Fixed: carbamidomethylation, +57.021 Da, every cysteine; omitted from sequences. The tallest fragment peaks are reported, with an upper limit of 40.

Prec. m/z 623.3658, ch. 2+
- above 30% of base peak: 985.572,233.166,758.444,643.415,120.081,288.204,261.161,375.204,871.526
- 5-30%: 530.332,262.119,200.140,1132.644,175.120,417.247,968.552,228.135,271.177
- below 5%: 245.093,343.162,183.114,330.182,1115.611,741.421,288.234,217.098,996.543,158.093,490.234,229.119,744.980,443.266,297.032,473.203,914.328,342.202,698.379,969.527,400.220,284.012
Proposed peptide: IFNIDLLEIR
Probability correct: 99%
Monoisotopic mass: 1244.7129 Da
Share of listed intensity explained: 95%
Protein: Peptidyl-prolyl cis-trans isomerase FKBP14 (FKBP14, Q9NWM8)
Location: 126-135
Measured neutral mass: 1244.717 Da
Fragment assignments:
| m/z | ion |
|---|---|
| 985.572 | y8 |
| 233.166 | a2 |
| 758.444 | y6 |
| 643.415 | y5 |
| 120.081 | imm F |
| 288.204 | y2 |
| 261.161 | b2 |
| 375.204 | b3 |
| 871.526 | y7 |
| 530.332 | y4 |
| 262.119 | int. FN |
| 200.140 | int. NI-CO |
| 1132.644 | y9 |
| 175.120 | y1 |
| 417.247 | y3 |
| 968.552 | y8-NH3 |
| 228.135 | int. NI |
| 271.177 | y2-NH3 |
| 343.162 | int. NID |
| 1115.611 | y9-NH3 |
| 741.421 | y6-NH3 |
| 158.093 | y1-NH3 |
| 490.234 | int. FNID |
| 229.119 | int. ID |
| 342.202 | int. IDL |
| 400.220 | y3-NH3 |

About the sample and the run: Sample origin: Homo sapiens. Fragmentation was done with HCD.